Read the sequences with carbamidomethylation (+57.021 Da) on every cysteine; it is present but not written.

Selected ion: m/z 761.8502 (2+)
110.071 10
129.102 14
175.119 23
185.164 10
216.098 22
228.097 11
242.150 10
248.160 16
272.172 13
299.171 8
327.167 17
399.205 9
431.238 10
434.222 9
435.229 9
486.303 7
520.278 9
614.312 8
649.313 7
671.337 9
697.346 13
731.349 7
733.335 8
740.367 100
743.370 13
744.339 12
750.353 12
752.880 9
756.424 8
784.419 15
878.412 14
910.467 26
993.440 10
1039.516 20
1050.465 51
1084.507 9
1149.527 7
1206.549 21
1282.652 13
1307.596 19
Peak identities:
  175.119 y1 +R
  649.313 y5
  750.353 y6 +T
  878.412 y7 +Q
  993.440 y8 +D
  1050.465 y9 +G
  1149.527 y10 +V
  1206.549 y11 +G
  1307.596 y12 +T
  216.098 b2 +SQ
  733.335 y6-NH3
Candidate: SQTGVGDQTTQNMR
Estimated confidence: 99%
PTMs: none
Chemical formula: C58H99N21O25S
Mass error: +1.1 ppm
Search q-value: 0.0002
From protein: Exocyst complex component Sec8 (EXOC4, A6QLD1)
Protein positions: 936-949
Stretches of unproven order: S1-Q2, T10-M13

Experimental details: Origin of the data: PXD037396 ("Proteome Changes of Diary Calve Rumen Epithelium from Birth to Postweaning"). The biological source of the sample is Bos taurus. The protease used was trypsin. Instrument: Q Exactive HF (fragmentation by HCD).